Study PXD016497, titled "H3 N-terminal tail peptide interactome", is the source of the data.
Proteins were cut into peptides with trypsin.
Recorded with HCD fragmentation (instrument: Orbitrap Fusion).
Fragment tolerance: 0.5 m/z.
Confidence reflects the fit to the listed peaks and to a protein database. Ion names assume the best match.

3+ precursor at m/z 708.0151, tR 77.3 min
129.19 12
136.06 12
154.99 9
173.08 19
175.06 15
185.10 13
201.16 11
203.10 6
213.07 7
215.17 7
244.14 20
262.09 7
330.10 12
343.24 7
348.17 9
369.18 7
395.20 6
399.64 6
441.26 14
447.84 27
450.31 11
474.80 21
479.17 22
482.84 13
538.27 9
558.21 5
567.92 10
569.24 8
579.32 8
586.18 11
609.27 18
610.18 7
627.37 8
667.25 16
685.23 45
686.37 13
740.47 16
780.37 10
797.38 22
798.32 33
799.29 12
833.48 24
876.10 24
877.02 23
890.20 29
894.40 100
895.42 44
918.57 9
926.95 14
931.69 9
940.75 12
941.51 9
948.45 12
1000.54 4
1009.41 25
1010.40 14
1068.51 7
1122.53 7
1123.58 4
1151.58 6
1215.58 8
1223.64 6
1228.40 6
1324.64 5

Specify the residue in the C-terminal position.
Arginine [R].

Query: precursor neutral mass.
The m/z less the proton mass (1.00728), all multiplied by 3, is 2121.023 Da.

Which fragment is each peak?
- y1, 175.06
- y4, 538.27
- y5, 609.27
- y7, 797.38
- y8, 894.40
- y8++, 447.84
- y9, 1009.41
- y10, 1122.53
- y11, 1223.64
- y12, 1324.64
- b5, 586.18
- b6, 685.23
- b6++, 343.24
- b7, 798.32
- b8++, 450.31
- b9, 1000.54
- b11, 1228.40
- b6-H2O, 667.25
- a5, 558.21
- b7-H2O or y7-NH3, 780.37
- Imm-Y, 136.06
- y5 iso1, 610.18
- b6 iso1, 686.37
- b7 iso1, 799.29
- y8 iso1, 895.42
- y9 iso1, 1010.40
- y10 iso1, 1123.58

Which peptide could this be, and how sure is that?
HSMETVITTLDPGMASYIR (confidence 0.99)